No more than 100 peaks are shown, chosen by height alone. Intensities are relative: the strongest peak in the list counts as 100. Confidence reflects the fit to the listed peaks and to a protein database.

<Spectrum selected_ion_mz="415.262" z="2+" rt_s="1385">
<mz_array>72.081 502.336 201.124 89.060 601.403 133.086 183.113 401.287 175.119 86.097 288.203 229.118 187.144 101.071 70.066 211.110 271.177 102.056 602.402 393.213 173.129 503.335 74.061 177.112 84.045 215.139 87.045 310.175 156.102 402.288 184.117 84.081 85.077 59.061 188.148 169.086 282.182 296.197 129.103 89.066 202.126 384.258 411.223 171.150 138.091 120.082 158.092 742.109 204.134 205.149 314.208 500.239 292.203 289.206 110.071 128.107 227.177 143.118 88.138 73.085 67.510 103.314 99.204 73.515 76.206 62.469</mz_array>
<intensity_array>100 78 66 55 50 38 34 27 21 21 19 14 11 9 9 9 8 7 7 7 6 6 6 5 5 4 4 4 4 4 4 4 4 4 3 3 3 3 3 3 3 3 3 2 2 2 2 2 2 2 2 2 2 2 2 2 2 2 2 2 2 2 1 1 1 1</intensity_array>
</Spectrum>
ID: EVVTIIR
How sure: 0.65
Competing matches: EVVTILR [0.30]
Mass alone cannot separate the I and L versions.
Interpreted peaks for the first candidate: y1 175.119, y2 288.203, y3 401.287, y4 502.336, y5 601.403, b2 229.118, y1-NH3 158.092, y2-NH3 271.177, y3-NH3 384.258, y5-H2O^2 292.203, b2-H2O 211.110, b3-H2O 310.175, b4-H2O 411.223, a1 102.056, a2 201.124, internal-TI-CO 187.144, internal-TI 215.139, internal-II 227.177, internal-VTI-H2O 296.197, internal-VTI 314.208, imm. V 72.081, imm. T 74.061, imm. E-H2O 84.045, imm. L/I 86.097, imm. V M+1 73.085, internal-TI-CO M+1 188.148, a2 M+1 202.126, y2 M+1 289.206, y3 M+1 402.288, y4 M+1 503.335, y5 M+1 602.402

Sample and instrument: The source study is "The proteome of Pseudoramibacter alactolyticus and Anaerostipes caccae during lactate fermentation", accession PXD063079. The study covers Anaerostipes caccae and Pseudoramibacter alactolyticus. The sample: material: cells; time: mid-exponential phase. Proteins were subjected to digestion with trypsin. Data were collected with HCD fragmentation on Q Exactive.